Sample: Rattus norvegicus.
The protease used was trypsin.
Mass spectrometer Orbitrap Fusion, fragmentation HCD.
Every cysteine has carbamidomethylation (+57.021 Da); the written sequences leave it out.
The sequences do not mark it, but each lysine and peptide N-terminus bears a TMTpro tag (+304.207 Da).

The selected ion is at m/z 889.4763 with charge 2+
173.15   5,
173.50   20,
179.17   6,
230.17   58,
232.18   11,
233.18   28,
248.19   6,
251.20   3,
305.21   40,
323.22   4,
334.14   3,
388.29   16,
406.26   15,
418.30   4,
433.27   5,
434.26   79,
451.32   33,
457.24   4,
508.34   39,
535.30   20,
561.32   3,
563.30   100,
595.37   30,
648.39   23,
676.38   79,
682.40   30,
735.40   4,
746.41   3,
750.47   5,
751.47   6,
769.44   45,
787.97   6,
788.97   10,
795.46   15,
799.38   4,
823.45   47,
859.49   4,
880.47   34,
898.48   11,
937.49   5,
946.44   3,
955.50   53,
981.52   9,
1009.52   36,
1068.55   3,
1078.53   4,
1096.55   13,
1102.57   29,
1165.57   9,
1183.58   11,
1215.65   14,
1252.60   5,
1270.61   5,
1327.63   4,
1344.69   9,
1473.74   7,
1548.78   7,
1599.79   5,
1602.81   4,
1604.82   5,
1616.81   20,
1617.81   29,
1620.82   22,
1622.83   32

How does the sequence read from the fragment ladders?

Converting the precursor at m/z 889.4763 (2+) to neutral mass gives 1776.938 Da.

The y ions, taken from the C-terminus, build up from water plus a proton (19.018):
y1 451.32: +432.30 = K(+304.21)
y2 508.34: +57.02 = G
y3 595.37: +87.03 = S
y4 682.40: +87.03 = S
y5 769.44: +87.04 = S
y6 898.48: +129.04 = E
y7 955.50: +57.02 = G
y8 1102.57: +147.07 = F
y9 1215.65: +113.08 = L/I
y10 1344.69: +129.04 = E
Last y ion to MH+: 433.26 = E with the terminal +304.21

b ladder, read from the N-terminal end, beginning with a proton (1.007):
b1 434.26: +433.25 = E with the terminal +304.21
b2 563.30: +129.04 = E
b3 676.38: +113.08 = L/I
b4 823.45: +147.07 = F
b5 880.47: +57.02 = G
b6 1009.52: +129.05 = E
b7 1096.55: +87.03 = S
b8 1183.58: +87.03 = S
b9 1270.61: +87.03 = S
b10 1327.63: +57.02 = G
The gap from the last b ion to the whole peptide (MH+, less water) is 432.30, which corresponds to K(+304.21)

So the match is EELFGESSSGK, and its mass works out to 1776.939 Da. The steps do not tell L from I, so the letters chosen there are not shown by the ladders.

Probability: 99%
Identified fragments: 563.30 is b2, 434.26 is b1, 676.38 is b3, 955.50 is y7, 823.45 is b4, 769.44 is y5, 305.21 is intact tag, 508.34 is y2, 1009.52 is b6, 880.47 is b5, 451.32 is y1, 595.37 is y3, 682.40 is y4, 1102.57 is y8, 648.39 is a3, 535.30 is a2, 406.26 is a1, 795.46 is a4, 1215.65 is y9, 1096.55 is b7, 898.48 is y6, 1183.58 is b8, 981.52 is a6, 1165.57 is b8-H2O, 1344.69 is y10, 937.49 is y7-H2O, 1270.61 is b9, 1252.60 is b9-H2O, 1078.53 is b7-H2O, 1327.63 is b10, 334.14 is int(FGE), 1068.55 is a7